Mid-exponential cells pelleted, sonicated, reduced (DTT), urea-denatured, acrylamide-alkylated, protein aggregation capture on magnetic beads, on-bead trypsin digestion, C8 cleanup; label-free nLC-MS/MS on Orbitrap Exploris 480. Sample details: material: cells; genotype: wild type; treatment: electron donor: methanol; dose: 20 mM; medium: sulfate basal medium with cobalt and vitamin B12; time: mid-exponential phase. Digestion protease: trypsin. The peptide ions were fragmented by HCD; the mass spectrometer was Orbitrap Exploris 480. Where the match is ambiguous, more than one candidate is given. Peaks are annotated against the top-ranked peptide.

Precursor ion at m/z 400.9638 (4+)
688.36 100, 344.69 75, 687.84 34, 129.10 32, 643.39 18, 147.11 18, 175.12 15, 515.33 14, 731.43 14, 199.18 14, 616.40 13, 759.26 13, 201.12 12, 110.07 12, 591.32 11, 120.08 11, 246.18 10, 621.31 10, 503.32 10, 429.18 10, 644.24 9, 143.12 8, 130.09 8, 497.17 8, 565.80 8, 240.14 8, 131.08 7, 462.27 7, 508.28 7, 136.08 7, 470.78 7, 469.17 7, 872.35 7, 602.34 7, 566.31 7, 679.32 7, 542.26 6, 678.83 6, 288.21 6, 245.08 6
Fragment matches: 147.11 = y1, 246.18 = y2, 503.32 = y4, 616.40 = y5, 731.43 = y6, 508.28 = y8 2+, 565.80 = y9 2+, 687.84 = y11 2+, 129.10 = y1-H2O, 130.09 = y1-NH3, 621.31 = y10-H2O 2+, 678.83 = y11-H2O 2+, 679.32 = y11-NH3 2+, 199.18 = a2, 497.17 = internal DEDH, 110.07 = imm(H), 120.08 = imm(F)
Putative peptide: ILDEDHFDLEKVK
ID confidence: 0.99
Not ruled out: -
PTMs: none | Molecular formula: C72H113N17O24 | Calculated monoisotopic mass: 1599.8144 Da | Precursor error: +7.3 ppm | Intensity explained: 38% | Cleavages seen: 8 of 12 | Precursor neutral mass: 1599.826 Da